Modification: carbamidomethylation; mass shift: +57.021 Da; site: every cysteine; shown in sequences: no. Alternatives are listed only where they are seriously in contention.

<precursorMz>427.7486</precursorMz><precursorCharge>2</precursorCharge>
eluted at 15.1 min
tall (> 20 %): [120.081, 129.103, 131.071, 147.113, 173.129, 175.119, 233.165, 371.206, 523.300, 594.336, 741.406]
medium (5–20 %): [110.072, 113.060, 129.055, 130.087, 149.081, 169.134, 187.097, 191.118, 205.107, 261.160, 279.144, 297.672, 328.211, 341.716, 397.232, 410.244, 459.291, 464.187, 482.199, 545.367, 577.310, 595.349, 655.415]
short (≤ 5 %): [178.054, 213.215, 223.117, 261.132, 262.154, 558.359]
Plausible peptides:
1) IFAGYKR	0.95
Modifications: none; Formula: C41H63N11O9; Explained intensity: 51%; Bond coverage: 4 of 6; Protein match: Large ribosomal subunit protein eL33 (RPL35A, P18077); Protein positions: 10-16; Residues the ladder does not order: G4-K6
Interpreted peaks: {"120.081": "Imm-F", "175.119": "y1", "233.165": "a2", "261.160": "b2", "262.154": "y4^2", "297.672": "y5^2", "371.206": "y6^2", "523.300": "y4", "577.310": "y5-NH3", "594.336": "y5", "741.406": "y6"}

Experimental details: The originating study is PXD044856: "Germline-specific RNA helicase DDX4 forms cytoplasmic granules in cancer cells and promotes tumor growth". The sample was prepared from Homo sapiens. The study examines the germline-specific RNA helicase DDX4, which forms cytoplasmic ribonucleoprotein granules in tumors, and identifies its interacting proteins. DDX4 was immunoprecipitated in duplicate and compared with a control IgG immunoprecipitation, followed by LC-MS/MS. The sample: treatment: anti-DDX4 immunoprecipitation; extract: immunoprecipitate. The peptides result from digestion with trypsin. Peptides were fragmented with HCD and the spectra were recorded on LTQ Orbitrap Elite.